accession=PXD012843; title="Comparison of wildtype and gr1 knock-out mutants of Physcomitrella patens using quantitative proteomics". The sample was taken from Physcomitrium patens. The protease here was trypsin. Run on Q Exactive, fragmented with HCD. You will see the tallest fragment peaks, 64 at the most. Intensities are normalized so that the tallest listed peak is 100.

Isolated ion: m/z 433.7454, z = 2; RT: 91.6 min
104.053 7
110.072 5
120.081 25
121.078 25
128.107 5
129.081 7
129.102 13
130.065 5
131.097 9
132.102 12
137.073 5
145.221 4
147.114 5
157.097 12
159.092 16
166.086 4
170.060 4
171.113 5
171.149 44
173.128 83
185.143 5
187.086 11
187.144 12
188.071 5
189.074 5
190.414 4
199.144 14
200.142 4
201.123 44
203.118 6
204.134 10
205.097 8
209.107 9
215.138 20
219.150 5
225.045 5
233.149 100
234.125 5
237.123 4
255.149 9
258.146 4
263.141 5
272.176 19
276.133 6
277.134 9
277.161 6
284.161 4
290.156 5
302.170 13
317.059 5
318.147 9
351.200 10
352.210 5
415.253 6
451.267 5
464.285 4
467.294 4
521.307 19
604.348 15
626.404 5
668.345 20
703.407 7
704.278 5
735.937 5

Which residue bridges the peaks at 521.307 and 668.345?
The spacing of 147.038 matches methionine (M) with oxidation, whose residue mass is 147.035.

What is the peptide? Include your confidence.
VVM(+15.99)GLFGK (secure)

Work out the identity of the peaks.
104.053: imm M; 120.081: imm F; 129.102: y1-H2O; 147.114: y1; 171.149: a2; 199.144: b2; 204.134: y2; 318.147: M(+15.99)GL internal; 351.200: y3; 464.285: y4; 521.307: y5; 604.348: y6-CH4SO; 668.345: y6

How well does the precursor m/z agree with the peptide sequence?
The theoretical m/z is 433.7439, which gives an error of +3.6 ppm.